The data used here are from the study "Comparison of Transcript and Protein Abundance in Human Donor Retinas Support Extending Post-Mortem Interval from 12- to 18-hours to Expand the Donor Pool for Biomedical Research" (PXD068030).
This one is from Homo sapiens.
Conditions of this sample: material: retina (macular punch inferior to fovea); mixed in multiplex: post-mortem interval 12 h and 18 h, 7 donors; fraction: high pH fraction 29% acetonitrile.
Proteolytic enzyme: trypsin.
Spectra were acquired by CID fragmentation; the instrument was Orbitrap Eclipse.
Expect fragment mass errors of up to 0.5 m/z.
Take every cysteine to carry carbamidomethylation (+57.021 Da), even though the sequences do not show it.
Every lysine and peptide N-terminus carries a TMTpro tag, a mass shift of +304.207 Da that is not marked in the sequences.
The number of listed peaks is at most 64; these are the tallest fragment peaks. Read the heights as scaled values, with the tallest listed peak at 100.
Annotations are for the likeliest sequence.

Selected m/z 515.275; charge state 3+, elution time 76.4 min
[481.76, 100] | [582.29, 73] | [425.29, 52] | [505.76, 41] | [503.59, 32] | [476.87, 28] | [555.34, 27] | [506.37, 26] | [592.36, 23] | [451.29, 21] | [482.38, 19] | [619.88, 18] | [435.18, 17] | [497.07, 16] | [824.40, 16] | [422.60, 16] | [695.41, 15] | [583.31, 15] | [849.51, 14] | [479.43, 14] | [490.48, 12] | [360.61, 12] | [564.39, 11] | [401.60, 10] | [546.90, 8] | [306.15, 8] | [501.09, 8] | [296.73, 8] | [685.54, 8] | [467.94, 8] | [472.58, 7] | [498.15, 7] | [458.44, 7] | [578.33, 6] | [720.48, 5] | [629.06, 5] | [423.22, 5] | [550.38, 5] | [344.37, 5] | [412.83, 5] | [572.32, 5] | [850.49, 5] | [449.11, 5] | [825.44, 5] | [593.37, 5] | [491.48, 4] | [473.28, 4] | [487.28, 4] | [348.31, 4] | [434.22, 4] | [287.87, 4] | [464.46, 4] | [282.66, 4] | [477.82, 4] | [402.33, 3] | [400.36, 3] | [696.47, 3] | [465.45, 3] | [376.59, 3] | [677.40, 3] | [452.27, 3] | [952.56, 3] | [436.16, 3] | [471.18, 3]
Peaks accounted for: 306.15 -> y2 +MR, 435.18 -> y3 +E, 582.29 -> y4 +F, 695.41 -> y5 +L, 348.31 -> y5^2+, 824.40 -> y6 +E, 412.83 -> y6^2+, 952.56 -> y7 +Q, 476.87 -> y7^2+, 479.43 -> b2 +SS, 592.36 -> b3 +I, 296.73 -> b3^2+, 720.48 -> b4 +Q, 849.51 -> b5 +E, 425.29 -> b5^2+, 481.76 -> b6^2+ +L, 555.34 -> b7^2+ +F, 619.88 -> b8^2+ +E, 685.54 -> b9^2+ +M, 451.29 -> a2, 564.39 -> a3, 436.16 -> y3 isotope, 583.31 -> y4 isotope, 593.37 -> b3 isotope, 696.47 -> y5 isotope, 825.44 -> y6 isotope, 850.49 -> b5 isotope
Candidate: SSIQELFEMR 99%
Mods: only the fixed ones
Chemical formula: C61[13C]7H111N15[15N]2O21S
Theoretical neutral mass: 1542.8037 Da
Matched intensity: 61%
Bonds covered: 8 of 9
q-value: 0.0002
Source protein: Microtubule-associated protein 2 (MAP2, P11137)
Neutral mass: 1542.803 Da